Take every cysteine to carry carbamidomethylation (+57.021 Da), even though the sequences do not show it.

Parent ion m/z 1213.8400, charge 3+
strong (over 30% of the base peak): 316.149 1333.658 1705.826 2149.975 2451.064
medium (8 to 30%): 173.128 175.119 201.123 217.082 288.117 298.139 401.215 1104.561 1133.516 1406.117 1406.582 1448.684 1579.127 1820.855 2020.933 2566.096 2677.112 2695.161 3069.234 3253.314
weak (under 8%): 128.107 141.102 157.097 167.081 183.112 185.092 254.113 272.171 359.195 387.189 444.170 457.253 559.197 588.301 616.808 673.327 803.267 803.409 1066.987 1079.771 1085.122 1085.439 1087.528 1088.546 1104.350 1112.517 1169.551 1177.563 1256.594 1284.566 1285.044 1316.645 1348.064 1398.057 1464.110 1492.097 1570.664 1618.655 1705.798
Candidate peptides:
1. VTDAPSSGDDEDGEDEAEDTGVDTGAPYWTRPER 99%
Elemental formula: C149H219N41O66
Theoretical neutral mass: 3638.5041 Da
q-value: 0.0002
Neutral mass: 3638.498 Da
Order taken from the database: V1-T2, P5-S6, S7-D10, G13-D15, A17-E18, T20-V22, P27-R31, P32-E33
Explained peaks: 175.12 = y1; 401.22 = y3; 1104.56 = y8; 588.30 = y9²⁺; 616.81 = y10²⁺; 1333.66 = y11; 1448.68 = y12; 1705.83 = y15; 1820.86 = y16; 2020.93 = y18; 2149.98 = y19; 2451.06 = y22; 2566.10 = y23; 2695.16 = y24; 1348.06 = y24²⁺; 3069.23 = y28; 3253.31 = y30; 201.12 = b2; 316.15 = b3; 387.19 = b4; 1087.53 = y8-NH3; 1316.65 = y11-NH3; 1066.99 = y19-NH3²⁺; 2677.11 = y24-H2O; 1618.66 = y30-NH3²⁺; 183.11 = b2-H2O; 298.14 = b3-H2O; 173.13 = a2; 359.20 = a4; 157.10 = internal GV; 167.08 = internal PS-H2O; 185.09 = internal PS; 217.08 = internal TD; 288.12 = internal TDA; 444.17 = internal PSSGD; 559.20 = internal PSSGDD

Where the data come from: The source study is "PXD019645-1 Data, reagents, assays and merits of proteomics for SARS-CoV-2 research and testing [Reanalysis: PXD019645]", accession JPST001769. Cleaved with trypsin. Source instrument: Orbitrap Fusion Lumos.